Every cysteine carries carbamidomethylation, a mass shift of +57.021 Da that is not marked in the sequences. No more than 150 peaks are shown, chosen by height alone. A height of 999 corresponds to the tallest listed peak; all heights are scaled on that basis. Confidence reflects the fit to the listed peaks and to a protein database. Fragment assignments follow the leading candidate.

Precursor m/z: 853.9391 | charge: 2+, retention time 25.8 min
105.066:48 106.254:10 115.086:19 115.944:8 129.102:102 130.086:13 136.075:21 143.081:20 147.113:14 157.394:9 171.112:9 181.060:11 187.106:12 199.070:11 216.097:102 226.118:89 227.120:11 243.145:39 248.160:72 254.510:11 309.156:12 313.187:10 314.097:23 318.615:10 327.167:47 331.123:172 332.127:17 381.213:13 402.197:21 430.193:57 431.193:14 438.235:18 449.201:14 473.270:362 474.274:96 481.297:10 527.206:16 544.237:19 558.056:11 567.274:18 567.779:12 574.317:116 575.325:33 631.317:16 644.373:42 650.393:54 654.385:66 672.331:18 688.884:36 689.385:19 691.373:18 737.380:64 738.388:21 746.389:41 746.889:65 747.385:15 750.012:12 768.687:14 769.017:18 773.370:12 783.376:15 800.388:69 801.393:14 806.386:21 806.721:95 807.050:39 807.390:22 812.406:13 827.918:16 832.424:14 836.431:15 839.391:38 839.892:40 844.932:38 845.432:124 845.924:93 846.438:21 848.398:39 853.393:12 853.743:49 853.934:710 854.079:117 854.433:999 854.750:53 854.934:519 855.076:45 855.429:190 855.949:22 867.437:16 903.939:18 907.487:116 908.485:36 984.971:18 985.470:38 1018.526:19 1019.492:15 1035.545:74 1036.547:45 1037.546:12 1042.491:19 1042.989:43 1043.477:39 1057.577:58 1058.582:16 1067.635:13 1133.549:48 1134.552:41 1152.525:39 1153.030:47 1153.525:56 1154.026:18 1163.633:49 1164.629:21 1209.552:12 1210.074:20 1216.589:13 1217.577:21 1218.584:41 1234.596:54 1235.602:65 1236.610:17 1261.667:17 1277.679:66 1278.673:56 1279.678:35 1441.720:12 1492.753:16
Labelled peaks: 147.113 is y1 +K, 248.160 is y2 +T, 473.270 is y4 +PQ, 574.317 is y5 +T, 737.380 is y6 +Y, 907.487 is y8 +GL, 1035.545 is y9 +Q, 1163.633 is y10 +K, 1277.679 is y11 +N, 688.884 is y12++ +V, 746.389 is y13++ +D, 216.097 is b2 +SQ, 331.123 is b3 +D, 430.193 is b4 +V, 544.237 is b5 +N, 672.331 is b6 +K, 800.388 is b7 +Q, 1133.549 is b10 +GLY, 567.274 is b10++, 1234.596 is b11 +T, 129.102 is y1-H2O, 130.086 is y1-NH3, 1018.526 is y9-NH3, 199.070 is b2-NH3, 314.097 is b3-NH3, 527.206 is b5-NH3, 839.391 is b8-H2O, 1216.589 is b11-H2O, 1217.577 is b11-NH3, 1441.720 is b13-H2O, 402.197 is a4, 844.932 is precursor-H2O++, 845.432 is precursor-NH3++, 853.934 is precursor++, 171.112 is internal GL, 226.118 is internal PQ, 243.145 is internal NK, 309.156 is internal TPQ-H2O, 327.167 is internal TPQ, 136.075 is imm(Y), 227.120 is internal PQ isotope, 332.127 is b3 isotope, 431.193 is b4 isotope, 474.274 is y4 isotope, 567.779 is b10++ isotope, 575.325 is y5 isotope, 689.385 is y12++ isotope, 738.388 is y6 isotope, 746.889 is y13++ isotope, 747.385 is y13++ 2nd isotope, 801.393 is b7 isotope, 854.433 is precursor++ isotope, 854.934 is precursor++ 2nd isotope, 855.429 is precursor++ 3rd isotope, 908.485 is y8 isotope, 1036.547 is y9 isotope, 1037.546 is y9 2nd isotope, 1134.552 is b10 isotope, 1164.629 is y10 isotope, 1235.602 is b11 isotope, 1236.610 is b11 2nd isotope, 1278.673 is y11 isotope, 1279.678 is y11 2nd isotope
Plausible peptides:
1) SQDVNKQGLYTPQTK - firm
PTMs: none; Intensity explained: 75%; Cleavages seen: 11 of 14; From protein: Kinetochore protein NDC80 homolog (NDC80, O14777); Position in protein: 21-35; Observed mass: 1705.864 Da; Residues whose order the peaks leave open: S1-Q2, G8-L9, P12-Q13

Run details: The biological source of the sample is Homo sapiens. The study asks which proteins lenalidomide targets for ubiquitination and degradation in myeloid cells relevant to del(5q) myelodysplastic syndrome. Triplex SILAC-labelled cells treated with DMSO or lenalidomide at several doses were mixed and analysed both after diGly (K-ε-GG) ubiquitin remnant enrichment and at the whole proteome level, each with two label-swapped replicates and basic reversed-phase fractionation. Sample conditions: extract: whole proteome; method: triplex SILAC (light/medium/heavy), basic reversed-phase fractionation, Q Exactive; silac mix: light lenalidomide 1 uM, medium lenalidomide 10 uM, heavy DMSO; fraction: 16. Proteolysis: trypsin. Fragmentation mode: HCD.